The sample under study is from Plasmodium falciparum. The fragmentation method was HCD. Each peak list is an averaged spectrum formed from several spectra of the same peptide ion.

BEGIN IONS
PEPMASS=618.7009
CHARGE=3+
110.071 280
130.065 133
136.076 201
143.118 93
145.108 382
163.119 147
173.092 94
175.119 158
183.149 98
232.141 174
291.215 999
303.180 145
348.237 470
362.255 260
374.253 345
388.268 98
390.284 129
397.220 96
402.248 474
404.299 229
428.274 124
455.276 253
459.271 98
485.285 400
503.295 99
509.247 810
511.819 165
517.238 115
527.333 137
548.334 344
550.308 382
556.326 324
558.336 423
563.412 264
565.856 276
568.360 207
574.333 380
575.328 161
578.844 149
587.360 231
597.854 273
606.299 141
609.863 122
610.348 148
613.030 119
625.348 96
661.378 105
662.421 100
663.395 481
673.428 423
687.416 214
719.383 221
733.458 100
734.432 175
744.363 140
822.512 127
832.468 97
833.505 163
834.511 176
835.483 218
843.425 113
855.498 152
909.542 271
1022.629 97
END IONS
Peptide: (itraq4)-SYNPLLLSC(cam)VK(itraq4)K(itraq4)
Estimated probability: 0.99
Calculated monoisotopic mass: 1853.0810 Da
Bonds covered: 9 of 11
Protein match: Merozoite surface protein 9 (MSP9, Q8I5D2)
Residues the ladder does not order: Y2-N3, C9-V10
Fragment assignments:
291.215,y1
509.247,b3
673.428,y9²⁺
145.108,whole tag
909.542,y5
563.412,y2
455.276,y5²⁺
719.383,b5
568.360,y7²⁺
136.076,imm Y
232.141,b1
511.819,y6²⁺
606.299,b4
822.512,y4
613.030,precursor-NH3³⁺
1022.629,y6
832.468,b6